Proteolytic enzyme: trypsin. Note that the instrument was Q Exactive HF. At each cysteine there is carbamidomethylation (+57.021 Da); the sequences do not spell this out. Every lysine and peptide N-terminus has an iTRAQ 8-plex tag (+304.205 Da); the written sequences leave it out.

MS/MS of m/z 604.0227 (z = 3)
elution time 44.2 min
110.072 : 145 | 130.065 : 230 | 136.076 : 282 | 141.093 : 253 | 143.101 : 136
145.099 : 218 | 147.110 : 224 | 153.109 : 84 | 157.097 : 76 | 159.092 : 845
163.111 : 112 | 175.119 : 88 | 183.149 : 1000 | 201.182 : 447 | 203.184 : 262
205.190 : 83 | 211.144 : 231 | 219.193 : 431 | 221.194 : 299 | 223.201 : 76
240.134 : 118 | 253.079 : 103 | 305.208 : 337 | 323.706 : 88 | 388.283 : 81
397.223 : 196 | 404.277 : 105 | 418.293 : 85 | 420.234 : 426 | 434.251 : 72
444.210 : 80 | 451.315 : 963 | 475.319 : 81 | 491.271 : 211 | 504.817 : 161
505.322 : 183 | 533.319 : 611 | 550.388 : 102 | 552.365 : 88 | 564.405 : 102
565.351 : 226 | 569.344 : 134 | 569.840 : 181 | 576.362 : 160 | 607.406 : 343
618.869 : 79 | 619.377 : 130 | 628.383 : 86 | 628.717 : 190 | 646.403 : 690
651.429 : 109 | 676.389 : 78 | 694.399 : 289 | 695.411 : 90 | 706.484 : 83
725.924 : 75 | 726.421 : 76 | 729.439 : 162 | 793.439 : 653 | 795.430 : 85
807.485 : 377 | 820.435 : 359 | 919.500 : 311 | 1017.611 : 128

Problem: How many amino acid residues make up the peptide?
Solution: 10 residues long.

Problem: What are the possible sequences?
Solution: DILM(+15.99)PIIENK (prob. 99%)

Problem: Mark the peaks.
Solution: {"y_1": 451.32, "y_2": 565.35, "y_3": 694.40, "y_4": 807.49, "y_6": 1017.61, "b_1": 420.23, "b_2": 533.32, "b_3": 646.40, "b_4": 793.44, "y_3-H2O": 676.39, "b_3-H2O": 628.38, "b_4-CH4SO": 729.44, "a_2": 505.32, "cleaved tag": 305.21}

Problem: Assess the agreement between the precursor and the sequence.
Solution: Compared with the calculated m/z (604.0250), the error amounts to -3.8 ppm.